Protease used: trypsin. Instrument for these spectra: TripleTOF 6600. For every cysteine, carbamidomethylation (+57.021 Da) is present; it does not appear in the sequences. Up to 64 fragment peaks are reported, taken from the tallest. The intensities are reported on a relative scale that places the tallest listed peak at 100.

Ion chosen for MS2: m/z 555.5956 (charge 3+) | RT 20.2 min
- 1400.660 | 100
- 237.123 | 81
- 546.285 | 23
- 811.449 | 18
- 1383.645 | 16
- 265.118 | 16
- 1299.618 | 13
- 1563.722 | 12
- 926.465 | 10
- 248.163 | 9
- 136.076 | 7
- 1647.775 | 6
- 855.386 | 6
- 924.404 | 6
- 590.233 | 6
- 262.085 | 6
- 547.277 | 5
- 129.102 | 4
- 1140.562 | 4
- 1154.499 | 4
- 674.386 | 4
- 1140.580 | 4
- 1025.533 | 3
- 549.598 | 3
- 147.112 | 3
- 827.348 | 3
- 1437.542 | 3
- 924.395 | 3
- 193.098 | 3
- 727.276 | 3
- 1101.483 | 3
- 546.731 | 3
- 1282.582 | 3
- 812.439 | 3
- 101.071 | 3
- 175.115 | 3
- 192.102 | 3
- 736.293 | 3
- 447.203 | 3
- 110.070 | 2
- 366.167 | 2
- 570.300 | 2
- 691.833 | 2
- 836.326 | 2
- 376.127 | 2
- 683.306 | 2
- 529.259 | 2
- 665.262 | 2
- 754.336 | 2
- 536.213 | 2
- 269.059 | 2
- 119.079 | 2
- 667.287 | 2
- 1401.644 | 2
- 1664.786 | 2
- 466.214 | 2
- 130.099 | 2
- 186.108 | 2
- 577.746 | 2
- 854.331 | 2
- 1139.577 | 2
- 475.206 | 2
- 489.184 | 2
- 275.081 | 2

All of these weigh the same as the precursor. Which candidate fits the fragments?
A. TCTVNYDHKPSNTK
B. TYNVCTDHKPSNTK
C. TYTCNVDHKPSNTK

TYTCNVDHKPSNTK, labeled C. The b and y ions that match come to 9 for A, 10 for B and 15 for C.

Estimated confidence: confident, 99%
Ions assigned: 1400.660 -> y12; 237.123 -> a2; 546.285 -> y5; 811.449 -> y7; 1383.645 -> y12-NH3; 265.118 -> b2; 1299.618 -> y11; 1563.722 -> y13; 926.465 -> y8; 248.163 -> y2; 136.076 -> Imm-Y; 262.085 -> TC internal; 129.102 -> y1-H2O; 674.386 -> y6; 1025.533 -> y9; 549.598 -> parent-H2O+++; 147.112 -> y1; 1101.483 -> b9-H2O; 1282.582 -> y11-NH3; 110.070 -> Imm-H; 366.167 -> b3; 570.300 -> y10++; 691.833 -> y12-H2O++; 836.326 -> b7-H2O; 376.127 -> TCN internal; 529.259 -> y5-NH3; 854.331 -> b7; 1139.577 -> y10; 275.081 -> CN internal